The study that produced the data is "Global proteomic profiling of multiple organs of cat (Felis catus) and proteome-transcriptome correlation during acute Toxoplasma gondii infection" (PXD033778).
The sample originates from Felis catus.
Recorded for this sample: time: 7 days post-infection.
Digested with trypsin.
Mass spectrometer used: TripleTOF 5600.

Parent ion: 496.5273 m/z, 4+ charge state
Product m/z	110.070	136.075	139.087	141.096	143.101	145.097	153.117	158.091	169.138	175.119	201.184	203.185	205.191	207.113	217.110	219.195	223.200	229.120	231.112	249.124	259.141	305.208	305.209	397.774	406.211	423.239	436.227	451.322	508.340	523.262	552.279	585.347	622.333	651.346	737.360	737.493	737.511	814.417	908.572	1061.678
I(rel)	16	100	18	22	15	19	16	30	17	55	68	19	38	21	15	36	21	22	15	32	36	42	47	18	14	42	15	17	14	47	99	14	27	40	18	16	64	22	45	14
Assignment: (itraq8)-K(itraq8)GNFNYVEFTR
Confidence in the match: secure
Mods: an iTRAQ 8-plex tag on the N-terminus and an iTRAQ 8-plex tag on K1
Theoretical neutral mass: 1982.0835 Da
Precursor mass error: -1.7 ppm
Share of listed intensity explained: 52%
Cleavages seen: 8 of 10
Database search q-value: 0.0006
From protein: EF-hand domain-containing protein (MYL9, A0ABI8AEB7)
Residues: 151-161
Protein's organism: Felis catus
Residues whose order the peaks leave open: F4-N5, F9-T10
Assigned peaks:
ion	m/z
y1	175.119
y3	423.239
y4	552.279
y5	651.346
y6	814.417
b1	737.511
b2^2	397.774
b3	908.572
b5^2	585.347
y1-17	158.091
y2-17	259.141
y3-17	406.211
int. VE	229.120
int. FT-18	231.112
int. FT	249.124
imm. Y	136.075